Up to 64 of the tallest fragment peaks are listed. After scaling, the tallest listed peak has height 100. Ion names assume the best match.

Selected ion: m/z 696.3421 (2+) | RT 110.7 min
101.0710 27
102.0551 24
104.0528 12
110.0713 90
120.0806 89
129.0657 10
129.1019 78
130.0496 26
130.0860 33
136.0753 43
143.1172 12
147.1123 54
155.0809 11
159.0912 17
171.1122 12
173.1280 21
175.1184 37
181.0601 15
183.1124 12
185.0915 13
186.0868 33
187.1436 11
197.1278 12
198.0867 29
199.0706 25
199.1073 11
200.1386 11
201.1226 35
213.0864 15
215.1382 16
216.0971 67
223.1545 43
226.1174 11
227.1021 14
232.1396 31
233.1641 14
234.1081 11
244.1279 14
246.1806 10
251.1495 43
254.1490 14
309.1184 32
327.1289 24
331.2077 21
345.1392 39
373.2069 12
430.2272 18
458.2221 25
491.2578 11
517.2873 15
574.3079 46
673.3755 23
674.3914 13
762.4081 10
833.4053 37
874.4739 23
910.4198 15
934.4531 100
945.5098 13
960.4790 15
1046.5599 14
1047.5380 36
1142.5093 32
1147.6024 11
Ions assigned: 175.1184 is y1 +R, 232.1396 is y2 +G, 331.2077 is y3 +V, 517.2873 is y4 +W, 574.3079 is y5 +G, 673.3755 is y6 +V, 833.4053 is y7 +C[Carbamidomethyl], 934.4531 is y8 +T, 1047.5380 is y9 +I, 130.0496 is b1 +[Acetyl]-S, 345.1392 is b3 +SQ, 458.2221 is b4 +I, 199.0706 is b2-H2O, 327.1289 is b3-H2O, 102.0551 is a1, 430.2272 is a4, 101.0710 is immonium Q, 159.0912 is immonium W
Call: [Acetyl]-SSQITC[Carbamidomethyl]VGWVGR
Probability correct: 0.99
Modified residues: acetylation on the N-terminus and carbamidomethylation on C6; Matched intensity: 34%; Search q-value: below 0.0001; Protein: Periodic tryptophan protein 1 homolog (PWP1, A0A671UJ54); Position in protein: 2-13; Measured neutral mass: 1390.670 Da; Stretches of unproven order: S2-Q3

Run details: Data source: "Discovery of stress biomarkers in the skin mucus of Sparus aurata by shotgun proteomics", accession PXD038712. Sampled organism(s): Sparus aurata. Recorded for this sample: material: skin mucus; treatment: repeated net-handling. enzyme=trypsin. Mass spectrometer: Q Exactive.